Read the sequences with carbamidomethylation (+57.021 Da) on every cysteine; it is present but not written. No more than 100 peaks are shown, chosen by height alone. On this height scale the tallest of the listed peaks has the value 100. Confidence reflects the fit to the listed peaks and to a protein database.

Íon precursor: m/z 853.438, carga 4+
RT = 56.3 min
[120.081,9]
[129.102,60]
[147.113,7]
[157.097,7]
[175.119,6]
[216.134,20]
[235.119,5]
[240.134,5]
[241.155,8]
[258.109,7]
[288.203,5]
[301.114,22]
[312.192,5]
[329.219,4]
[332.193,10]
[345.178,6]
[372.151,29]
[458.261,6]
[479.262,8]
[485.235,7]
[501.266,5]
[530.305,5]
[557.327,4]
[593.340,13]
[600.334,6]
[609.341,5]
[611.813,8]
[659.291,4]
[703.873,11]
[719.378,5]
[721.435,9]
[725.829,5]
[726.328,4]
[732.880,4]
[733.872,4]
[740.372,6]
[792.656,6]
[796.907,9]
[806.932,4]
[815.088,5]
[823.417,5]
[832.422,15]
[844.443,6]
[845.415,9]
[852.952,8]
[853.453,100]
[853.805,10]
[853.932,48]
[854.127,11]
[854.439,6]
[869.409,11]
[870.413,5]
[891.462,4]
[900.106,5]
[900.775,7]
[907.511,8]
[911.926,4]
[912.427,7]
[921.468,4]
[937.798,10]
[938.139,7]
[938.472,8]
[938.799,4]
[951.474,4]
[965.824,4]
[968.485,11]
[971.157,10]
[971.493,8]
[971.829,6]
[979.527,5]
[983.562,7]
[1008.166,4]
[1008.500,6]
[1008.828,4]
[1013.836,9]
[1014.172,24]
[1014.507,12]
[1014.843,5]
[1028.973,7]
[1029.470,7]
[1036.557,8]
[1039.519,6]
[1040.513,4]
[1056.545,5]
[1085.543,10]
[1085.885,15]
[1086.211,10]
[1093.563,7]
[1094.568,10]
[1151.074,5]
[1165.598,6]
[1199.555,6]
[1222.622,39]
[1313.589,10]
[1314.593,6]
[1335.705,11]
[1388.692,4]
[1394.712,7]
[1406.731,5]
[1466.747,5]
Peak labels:
- 147.113: y1 +K
- 332.193: y3 +GQ
- 479.262: y4 +F
- 240.134: y4^2+
- 740.372: y6 +FN
- 869.409: y7 +E
- 968.485: y8 +V
- 1039.519: y9 +A
- 1199.555: y10 +C
- 1313.589: y11 +N
- 725.829: y12^2+ +H
- 911.926: y15^2+ +VLC
- 1028.973: y17^2+ +PH
- 900.106: y23^3+
- 937.798: y24^3+ +L
- 1013.836: y26^3+ +EV
- 1056.545: y27^3+ +K
- 792.656: y27^4+
- 1085.543: y28^3+ +S
- 157.097: b1 +[+43.0058]-I
- 501.266: b4 +SKE
- 600.334: b5 +V
- 530.305: b14^3+
- 815.088: b21^3+
- 1466.747: b25^2+
- 129.102: a1
- 216.134: a2
- 345.178: int SKE
- 120.081: imm F
- 726.328: y12^2+ iso1
- 870.413: y7 iso1
- 912.427: y15^2+ iso1
- 938.139: y24^3+ iso1
- 938.472: y24^3+ iso2
- 938.799: y24^3+ iso3
- 1014.172: y26^3+ iso1
- 1014.507: y26^3+ iso2
- 1014.843: y26^3+ iso3
- 1029.470: y17^2+ iso1
- 1085.885: y28^3+ iso1
- 1086.211: y28^3+ iso2
- 1314.593: y11 iso1
Putative IDs:
  [+43.0058]-ISKEVLAGRPLFPHVLCHNCAVEFNFGQK, firm, 99%
Modified residues: carbamylation on the N-terminus | Chemical formula: C153H236N44O41S2 | Theoretical neutral mass: 3409.7176 Da | Explained intensity: 39% | Bond coverage: 18 of 28 | Source protein: Heterogeneous nuclear ribonucleoprotein U (HNRNPU, Q00839) | Location: 434-462 | Stretches of unproven order: A7-F12, P13-H14, V15-C17, F24-N25, G27-Q28

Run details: The sample material stems from Homo sapiens. Conditions of this sample: clinical group: histologically normal; time: adult; material: natural killer cells; extract: basic reversed-phase peptide fractionation; method: basic reversed-phase fractionation, LTQ Orbitrap Elite; fraction: 08. Protease: trypsin. The peptide ions were fragmented by HCD.